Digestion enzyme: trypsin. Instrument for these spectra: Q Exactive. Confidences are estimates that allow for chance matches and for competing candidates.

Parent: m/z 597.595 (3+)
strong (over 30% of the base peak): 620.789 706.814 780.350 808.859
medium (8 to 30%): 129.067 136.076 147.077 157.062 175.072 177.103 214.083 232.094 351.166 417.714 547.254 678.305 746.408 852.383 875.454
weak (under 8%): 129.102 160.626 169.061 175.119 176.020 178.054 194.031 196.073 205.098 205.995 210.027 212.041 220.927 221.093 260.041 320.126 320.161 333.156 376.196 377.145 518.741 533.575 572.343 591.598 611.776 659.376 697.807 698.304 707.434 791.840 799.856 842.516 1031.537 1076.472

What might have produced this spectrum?
1) SSGFGDFGSDRSSQSGGR (99%)

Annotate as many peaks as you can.
175.119 = y1; 376.196 = y4; 417.714 = y8^2; 518.741 = y10^2; 547.254 = y11^2; 620.789 = y12^2; 706.814 = y14^2; 780.350 = y15^2; 808.859 = y16^2; 852.383 = y17^2; 175.072 = b2; 232.094 = b3; 1076.472 = y11-NH3; 611.776 = y12-H2O^2; 697.807 = y14-H2O^2; 698.304 = y14-NH3^2; 799.856 = y16-H2O^2; 157.062 = b2-H2O; 214.083 = b3-H2O; 147.077 = a2; 591.598 = precursor-H2O^3; 177.103 = internal-GF-CO; 205.098 = internal-GF; 320.126 = internal-FGD; 377.145 = internal-GFGD

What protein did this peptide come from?
DEAD-box ATP-dependent RNA helicase 53, mitochondrial (RH53, Q9LUW5), residues 584 to 601 (not unique: other genes encoding it, 2).

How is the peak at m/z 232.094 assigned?
m/z 232.094 = b3; the first 3 residues (SSG), charge 1+.

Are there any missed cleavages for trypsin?
1, namely after R11.